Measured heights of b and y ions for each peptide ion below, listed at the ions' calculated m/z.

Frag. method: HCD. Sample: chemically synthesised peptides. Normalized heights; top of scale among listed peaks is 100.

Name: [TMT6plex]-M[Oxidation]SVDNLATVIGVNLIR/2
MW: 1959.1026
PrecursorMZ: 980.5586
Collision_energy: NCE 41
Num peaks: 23
175.119 100 y1
288.203 16 y2
377.206 15 b1
401.287 15 y3
464.238 13 b2
515.330 15 y4
563.306 6 b3
671.420 34 y6
678.333 14 b4
784.504 26 y7
792.376 22 b5
883.572 29 y8
905.460 7 b6
976.497 6 b7
984.620 31 y9
1055.657 45 y10
1077.545 6 b8
1168.741 20 y11
1176.613 2 b9
1282.784 99 y12
1397.811 30 y13
1496.880 31 y14
1583.911 28 y15

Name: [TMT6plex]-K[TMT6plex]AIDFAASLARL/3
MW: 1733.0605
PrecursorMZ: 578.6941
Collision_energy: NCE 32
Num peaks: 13
294.218 8 b1^2
329.736 17 b2^2
386.278 21 b3^2
443.792 100 b4^2
517.326 12 b5^2
552.845 17 b6^2
559.356 8 y5
588.363 17 b7^2
630.393 8 y6
631.879 12 b8^2
701.430 4 y7
848.499 17 y8
963.526 4 y9

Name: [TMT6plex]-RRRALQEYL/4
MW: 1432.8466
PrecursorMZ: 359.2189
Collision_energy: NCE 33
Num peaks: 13
132.102 17 y1
233.496 1 b3^3
257.175 2 b4^3
294.870 6 b5^3
295.165 1 y2
337.556 49 b6^3
349.740 2 b3^2
380.570 100 b7^3
385.259 1 b4^2
434.925 7 b8^3
441.801 5 b5^2
505.830 13 b6^2
570.352 19 b7^2

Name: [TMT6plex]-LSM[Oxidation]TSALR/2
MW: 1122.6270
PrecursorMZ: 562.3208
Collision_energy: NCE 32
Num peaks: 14
175.119 100 y1
288.203 4 y2
343.254 38 b1
359.240 6 y3
430.286 8 b2
446.272 31 y4
547.320 17 y5
577.322 5 b3
678.369 6 b4
694.355 3 y6
765.401 13 b5
781.387 17 y7
836.439 39 b6
949.523 21 b7

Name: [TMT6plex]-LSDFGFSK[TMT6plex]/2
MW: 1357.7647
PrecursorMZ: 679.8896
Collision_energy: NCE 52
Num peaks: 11
343.254 65 b1
376.276 32 y1
430.286 28 b2
463.308 26 y2
545.313 100 b3
610.376 5 y3
667.398 6 y4
692.382 10 b4
749.403 10 b5
814.466 2 y5
896.472 1 b6

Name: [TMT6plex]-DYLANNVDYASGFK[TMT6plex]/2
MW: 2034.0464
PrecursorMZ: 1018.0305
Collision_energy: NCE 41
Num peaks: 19
345.197 100 b1
376.276 39 y1
508.260 75 b2
523.344 14 y2
580.366 20 y3
621.345 51 b3
667.398 24 y4
692.382 25 b4
738.435 16 y5
806.425 16 b5
901.498 18 y6
920.468 15 b6
1016.525 7 y7
1019.536 4 b7
1115.593 2 y8
1134.563 11 b8
1229.636 1 y9
1297.626 2 b9
1343.679 1 y10

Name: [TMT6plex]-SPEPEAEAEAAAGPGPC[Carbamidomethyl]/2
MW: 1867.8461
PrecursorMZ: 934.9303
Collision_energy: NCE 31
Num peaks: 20
179.048 8 y1
276.101 83 y2
317.202 8 b1
333.123 22 y3
430.175 100 y4
487.197 66 y5
543.298 18 b3
558.234 14 y6
629.271 4 y7
700.308 1 y8
769.393 6 b5
840.430 5 b6
969.473 10 b7
1040.510 5 b8
1169.552 10 b9
1240.589 13 b10
1311.627 21 b11
1382.664 18 b12
1439.685 15 b13
1593.759 1 b15

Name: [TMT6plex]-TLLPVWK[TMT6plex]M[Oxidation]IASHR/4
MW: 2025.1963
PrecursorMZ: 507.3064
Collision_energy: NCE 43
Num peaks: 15
175.119 24 y1
312.178 4 y2
331.218 32 b1
399.210 9 y3
444.302 81 b2
470.247 22 y4
557.386 100 b3
583.331 8 y5
637.355 7 y8^2
648.926 6 b7^2
654.439 4 b4
686.890 2 y9^2
730.366 2 y6
735.416 1 y10^2
753.507 8 b5

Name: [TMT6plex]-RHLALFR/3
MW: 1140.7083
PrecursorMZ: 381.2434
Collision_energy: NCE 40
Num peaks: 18
175.119 100 y1
193.639 15 b1^2
253.658 15 y4^2
262.169 8 b2^2
310.200 6 y5^2
318.711 20 b3^2
322.187 24 y2
354.229 25 b4^2
378.729 3 y6^2
386.271 18 b1
410.771 4 b5^2
435.271 22 y3
506.309 90 y4
523.330 4 b2
619.393 24 y5
636.414 4 b3
707.451 6 b4
756.452 9 y6

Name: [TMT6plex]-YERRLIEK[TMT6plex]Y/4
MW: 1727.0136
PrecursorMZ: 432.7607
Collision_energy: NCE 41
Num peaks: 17
182.081 54 y1
278.831 40 b4^3
339.692 31 b3^2
393.234 54 b1
397.235 54 b7^3
402.922 13 y7^3
417.743 19 b4^2
474.285 23 b5^2
522.276 60 b2
525.829 8 y6^2
539.339 100 y2
595.348 62 b7^2
603.880 21 y7^2
668.382 58 y3
678.377 33 b3
781.466 15 y4
1189.689 13 b7

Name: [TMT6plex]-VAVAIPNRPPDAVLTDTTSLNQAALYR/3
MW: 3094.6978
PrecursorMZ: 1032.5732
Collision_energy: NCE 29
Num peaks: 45
175.119 25 y1
329.239 42 b1
338.182 5 y2
400.276 32 b2
451.266 4 y3
499.344 36 b3
522.303 5 y4
525.835 34 b8^2
570.381 45 b4
593.341 7 y5
680.401 100 b11^2
683.465 64 b5
715.919 9 b12^2
721.399 4 y6
765.454 15 b13^2
821.996 12 b14^2
835.442 14 y7
872.520 8 b15^2
894.561 4 b7
930.033 48 b16^2
948.526 5 y8
980.557 10 b17^2
1023.529 17 y19^2
1031.081 6 b18^2
1035.558 12 y9
1074.597 7 b19^2
1101.579 4 y20^2
1131.139 4 b20^2
1136.606 8 y10
1188.160 7 b21^2
1207.127 36 y22^2
1237.654 57 y11
1263.669 12 y23^2
1287.708 5 b23^2
1299.188 28 y24^2
1323.227 5 b24^2
1348.722 22 y25^2
1352.680 9 y12
1379.769 4 b25^2
1384.240 48 y26^2
1453.728 15 y13
1461.300 5 b26^2
1566.812 12 y14
1665.881 6 y15
1736.918 47 y16

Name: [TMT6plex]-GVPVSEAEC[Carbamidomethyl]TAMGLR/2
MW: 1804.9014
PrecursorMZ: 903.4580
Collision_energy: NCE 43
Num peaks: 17
175.119 25 y1
287.192 100 b1
345.224 4 y3
386.260 42 b2
476.265 4 y4
483.313 2 b3
547.302 7 y5
582.381 10 b4
648.350 3 y6
669.413 5 b5
798.456 8 b6
808.380 4 y7
869.493 4 b7
998.536 2 b8
1008.460 4 y9
1224.535 3 y11
1420.656 2 y13

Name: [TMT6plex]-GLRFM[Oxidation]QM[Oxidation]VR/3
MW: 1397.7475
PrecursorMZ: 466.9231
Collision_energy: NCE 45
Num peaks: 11
175.119 100 y1
274.187 30 y2
278.692 59 b3^2
287.192 35 b1
352.226 10 b4^2
400.276 44 b2
421.223 3 y3
425.744 7 b5^2
489.773 6 b6^2
556.377 1 b3
703.445 2 b4